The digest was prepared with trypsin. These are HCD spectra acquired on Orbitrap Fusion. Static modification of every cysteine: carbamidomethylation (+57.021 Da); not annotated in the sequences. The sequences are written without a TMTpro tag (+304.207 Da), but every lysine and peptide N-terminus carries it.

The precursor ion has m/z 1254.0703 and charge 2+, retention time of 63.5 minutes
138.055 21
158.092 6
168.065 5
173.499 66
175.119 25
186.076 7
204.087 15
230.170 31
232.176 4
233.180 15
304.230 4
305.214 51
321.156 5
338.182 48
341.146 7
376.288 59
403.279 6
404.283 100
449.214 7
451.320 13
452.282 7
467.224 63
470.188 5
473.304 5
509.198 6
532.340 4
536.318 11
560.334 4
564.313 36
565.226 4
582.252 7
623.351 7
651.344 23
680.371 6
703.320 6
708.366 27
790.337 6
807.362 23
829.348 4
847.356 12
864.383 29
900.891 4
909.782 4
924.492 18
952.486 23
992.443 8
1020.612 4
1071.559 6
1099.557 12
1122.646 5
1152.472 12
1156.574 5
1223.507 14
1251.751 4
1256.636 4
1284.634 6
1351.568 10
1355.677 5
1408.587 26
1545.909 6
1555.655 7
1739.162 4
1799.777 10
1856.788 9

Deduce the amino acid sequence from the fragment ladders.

From precursor m/z 1254.0703 and charge 2+, the neutral mass comes to 2506.126 Da.

The y-ion series, read from the C-terminus, with a start of 19.018 (water plus a proton):
y1 175.119: +156.101 = R
y2 338.182: +163.063 = Y
y3 467.224: +129.042 = E
y4 582.252: +115.028 = D
y6 807.362: +225.110 = a gap that may be P + Q (this step gives no order)
y7 864.383: +57.021 = G
y8 992.443: +128.060 = Q
y9 1152.472: +160.029 = C(+57.02)
y10 1223.507: +71.035 = A
y? 1351.568: +128.061 = a gap that may be Q, or A + G (this step gives no order)
y? 1408.587: +57.019 = G
y? 1555.655: +147.068 = F
y? 1799.777: +244.122 = a gap that may be F + P, or L/I + M (this step gives no order)
y? 1856.788: +57.011 = G
MH+ minus the last y ion: 650.35 = a gap of unknown composition

From the N-terminus, the b series, with one proton (1.007) as its origin:
b1 404.283: +403.276 = V with the terminal +304.21
b2 564.313: +160.030 = C(+57.02)
b3 651.344: +87.031 = S
b4 708.366: +57.022 = G
b6 952.486: +244.120 = a gap that may be F + P, or L/I + M (this step gives no order)
b7 1099.557: +147.071 = F
b8 1156.574: +57.017 = G
b? 1284.634: +128.060 = a gap that may be Q, or A + G (this step gives no order)
b? 1355.677: +71.043 = A

That gives VCSG[244.120]FG[128.060]ACQG[225.110]DEYR; these steps do not settle the rest.

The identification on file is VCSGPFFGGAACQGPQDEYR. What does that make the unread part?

- PF: calculated 244.121, observed 244.120
- GA: calculated 128.059, observed 128.060
- PQ: calculated 225.111, observed 225.110
The peptide's calculated mass is 2506.133 Da.

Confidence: 0.99
Annotated peaks: 175.12 [y1] | 338.18 [y2] | 467.22 [y3] | 582.25 [y4] | 807.36 [y6] | 864.38 [y7] | 992.44 [y8] | 1152.47 [y9] | 1223.51 [y10] | 1351.57 [y12] | 1408.59 [y13] | 1555.66 [y14] | 1799.78 [y16] | 1856.79 [y17] | 404.28 [b1] | 564.31 [b2] | 651.34 [b3] | 708.37 [b4] | 952.49 [b6] | 1099.56 [b7] | 1156.57 [b8] | 1284.63 [b10] | 1355.68 [b11] | 158.09 [y1-NH3] | 321.16 [y2-NH3] | 449.21 [y3-H2O] | 565.23 [y4-NH3] | 790.34 [y6-NH3] | 847.36 [y7-NH3] | 376.29 [a1] | 536.32 [a2] | 623.35 [a3] | 680.37 [a4] | 924.49 [a6] | 1071.56 [a7] | 1256.64 [a10] | 341.15 [int. PQD] | 470.19 [int. PQDE] | 305.21 [cleaved tag]